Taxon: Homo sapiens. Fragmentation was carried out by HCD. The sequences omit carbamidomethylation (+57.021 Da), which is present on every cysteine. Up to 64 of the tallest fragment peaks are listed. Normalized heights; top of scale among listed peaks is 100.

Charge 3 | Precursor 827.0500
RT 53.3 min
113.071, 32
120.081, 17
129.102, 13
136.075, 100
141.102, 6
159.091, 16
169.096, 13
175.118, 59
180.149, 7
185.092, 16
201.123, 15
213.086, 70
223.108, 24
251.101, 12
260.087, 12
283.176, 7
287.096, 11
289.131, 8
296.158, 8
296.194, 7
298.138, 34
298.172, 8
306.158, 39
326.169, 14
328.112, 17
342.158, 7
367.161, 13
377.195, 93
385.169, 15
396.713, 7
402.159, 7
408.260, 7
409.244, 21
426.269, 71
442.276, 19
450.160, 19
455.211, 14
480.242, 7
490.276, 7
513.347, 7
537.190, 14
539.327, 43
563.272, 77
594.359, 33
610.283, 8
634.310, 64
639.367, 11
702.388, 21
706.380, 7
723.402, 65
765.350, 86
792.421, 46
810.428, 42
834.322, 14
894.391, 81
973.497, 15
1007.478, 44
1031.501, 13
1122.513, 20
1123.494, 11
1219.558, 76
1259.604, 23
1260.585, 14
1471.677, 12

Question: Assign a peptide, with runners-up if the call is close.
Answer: [+42.0106]-ALSLPAESYGNDPDIEMAWAMR (90%)

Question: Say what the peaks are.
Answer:
m/z 136.075: Imm-Y
m/z 377.195: y3
m/z 765.350: y6
m/z 894.391: y7
m/z 563.272: y4
m/z 1219.558: y10
m/z 213.086: int(DP)
m/z 634.310: y5
m/z 175.118: y1
m/z 1007.478: y8
m/z 306.158: y2
m/z 298.138: int(PAE)
m/z 223.108: int(SY-CO)
m/z 409.244: b4-H2O
m/z 1122.513: y9
m/z 450.160: int(YGND)
m/z 328.112: int(DPD)
m/z 185.092: int(DP-CO)
m/z 159.091: Imm-W
m/z 385.169: int(PAES)
m/z 201.123: int(LS)
m/z 1260.585: b12
m/z 455.211: int(PDIE)
m/z 326.169: int(PDI)
m/z 169.096: int(PA)
m/z 1031.501: b10
m/z 251.101: int(SY)
m/z 287.096: int(GND)
m/z 610.283: y10 2+
m/z 296.158: b3-H2O
m/z 289.131: y2-NH3
m/z 706.380: b7-H2O
m/z 141.102: int(PA-CO)